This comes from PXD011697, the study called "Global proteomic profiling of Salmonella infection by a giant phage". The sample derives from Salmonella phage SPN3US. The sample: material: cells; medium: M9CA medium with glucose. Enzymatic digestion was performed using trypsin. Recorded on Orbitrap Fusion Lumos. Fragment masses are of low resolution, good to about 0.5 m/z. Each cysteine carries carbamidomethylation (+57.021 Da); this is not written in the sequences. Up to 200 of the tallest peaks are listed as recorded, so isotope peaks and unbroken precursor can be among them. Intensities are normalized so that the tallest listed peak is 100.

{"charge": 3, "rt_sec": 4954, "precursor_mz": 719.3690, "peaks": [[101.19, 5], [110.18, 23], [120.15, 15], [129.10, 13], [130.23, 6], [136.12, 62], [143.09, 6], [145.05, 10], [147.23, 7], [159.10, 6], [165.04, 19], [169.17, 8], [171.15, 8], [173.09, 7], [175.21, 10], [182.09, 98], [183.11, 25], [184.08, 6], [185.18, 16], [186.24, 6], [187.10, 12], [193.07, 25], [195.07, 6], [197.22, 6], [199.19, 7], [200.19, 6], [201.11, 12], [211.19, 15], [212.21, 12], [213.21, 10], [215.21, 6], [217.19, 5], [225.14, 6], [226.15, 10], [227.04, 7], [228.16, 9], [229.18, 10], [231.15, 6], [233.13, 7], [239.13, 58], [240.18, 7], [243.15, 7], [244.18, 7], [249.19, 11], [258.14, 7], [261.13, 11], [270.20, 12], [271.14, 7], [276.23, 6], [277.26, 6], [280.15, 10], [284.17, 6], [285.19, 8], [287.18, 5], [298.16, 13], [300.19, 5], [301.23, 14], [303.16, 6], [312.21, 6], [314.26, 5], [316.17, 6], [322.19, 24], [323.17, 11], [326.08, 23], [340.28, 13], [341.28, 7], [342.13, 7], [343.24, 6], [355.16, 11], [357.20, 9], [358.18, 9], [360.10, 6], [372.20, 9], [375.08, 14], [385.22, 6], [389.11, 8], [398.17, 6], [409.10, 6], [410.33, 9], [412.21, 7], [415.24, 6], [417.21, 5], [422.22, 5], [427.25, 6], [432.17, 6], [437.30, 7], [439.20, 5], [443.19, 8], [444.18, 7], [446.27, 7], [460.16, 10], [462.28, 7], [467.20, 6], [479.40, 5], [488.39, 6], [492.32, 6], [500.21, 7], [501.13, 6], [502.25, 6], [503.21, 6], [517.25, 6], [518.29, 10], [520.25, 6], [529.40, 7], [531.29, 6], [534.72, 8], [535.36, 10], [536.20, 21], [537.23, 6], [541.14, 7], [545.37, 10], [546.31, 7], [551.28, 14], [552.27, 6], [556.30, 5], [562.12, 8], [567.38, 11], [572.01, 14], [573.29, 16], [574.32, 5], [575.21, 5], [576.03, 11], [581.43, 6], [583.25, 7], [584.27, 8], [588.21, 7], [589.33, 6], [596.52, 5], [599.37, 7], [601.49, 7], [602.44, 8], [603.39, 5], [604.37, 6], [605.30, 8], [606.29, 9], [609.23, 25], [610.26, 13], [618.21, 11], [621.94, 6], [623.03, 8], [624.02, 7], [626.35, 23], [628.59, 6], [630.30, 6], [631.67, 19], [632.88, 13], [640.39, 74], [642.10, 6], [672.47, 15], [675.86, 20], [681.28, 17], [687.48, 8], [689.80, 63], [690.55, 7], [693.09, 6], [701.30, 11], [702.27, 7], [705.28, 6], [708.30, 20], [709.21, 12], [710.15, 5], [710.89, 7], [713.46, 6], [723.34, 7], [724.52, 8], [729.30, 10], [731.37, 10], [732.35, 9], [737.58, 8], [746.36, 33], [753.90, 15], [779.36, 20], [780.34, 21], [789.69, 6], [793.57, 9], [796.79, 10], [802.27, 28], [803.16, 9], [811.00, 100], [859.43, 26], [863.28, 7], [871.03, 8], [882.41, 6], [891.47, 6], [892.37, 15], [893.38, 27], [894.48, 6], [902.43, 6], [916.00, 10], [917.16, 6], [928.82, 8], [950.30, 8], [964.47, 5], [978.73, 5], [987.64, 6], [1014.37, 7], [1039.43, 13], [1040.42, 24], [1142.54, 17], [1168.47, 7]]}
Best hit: NPYSIRPWQHVLEPLSGY
Match probability: 99%
Calculated mass: 2155.0851 Da
Precursor mass error: +0.0 ppm
Share of listed intensity explained: 29%
Order not fixed by the main ion series: N1-Y3, P7-H10
Annotated peaks: 110.18: imm(H); 136.12: imm(Y); 159.10: imm(W); 182.09: y1; 239.13: y2; 326.08: y3; 375.08: b3; 439.20: y4; 462.28: b4; 518.29: y5-H2O; 536.20: y5; 537.23: y5 M+1; 572.01: y10++ or b9++; 575.21: b5; 640.39: b10++; 689.80: b11++; 731.37: b6; 746.36: b12++; 811.00: b13++; 859.43: b14++ or y8-H2O; 916.00: b15++; 1142.54: y10 or b9